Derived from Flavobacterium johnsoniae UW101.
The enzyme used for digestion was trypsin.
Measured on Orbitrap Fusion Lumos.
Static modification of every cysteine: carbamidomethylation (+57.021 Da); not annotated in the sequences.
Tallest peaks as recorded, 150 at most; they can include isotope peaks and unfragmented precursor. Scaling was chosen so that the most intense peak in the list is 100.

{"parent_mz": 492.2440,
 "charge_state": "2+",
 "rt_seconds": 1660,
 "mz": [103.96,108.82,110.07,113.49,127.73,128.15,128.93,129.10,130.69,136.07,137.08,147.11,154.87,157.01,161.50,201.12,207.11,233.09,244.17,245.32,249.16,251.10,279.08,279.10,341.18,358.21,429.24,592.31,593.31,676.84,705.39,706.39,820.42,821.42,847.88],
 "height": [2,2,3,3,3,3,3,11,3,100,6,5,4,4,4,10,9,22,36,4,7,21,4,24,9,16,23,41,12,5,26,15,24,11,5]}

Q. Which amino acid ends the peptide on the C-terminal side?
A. Residue: lysine (K).

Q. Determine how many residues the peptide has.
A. Residue count: 8.

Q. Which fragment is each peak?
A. y1-H2O at 129.10; immonium Y at 136.07; immonium Y isotope at 137.08; y1 at 147.11; y2 at 244.17; a2 at 251.10; b2 at 279.10; y3-NH3 at 341.18; y3 at 358.21; y4 at 429.24; y5 at 592.31; y5 isotope at 593.31; y6 at 705.39; y6 isotope at 706.39; y7 at 820.42; y7 isotope at 821.42

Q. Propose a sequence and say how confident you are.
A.
- YDIYANPK, probability 0.99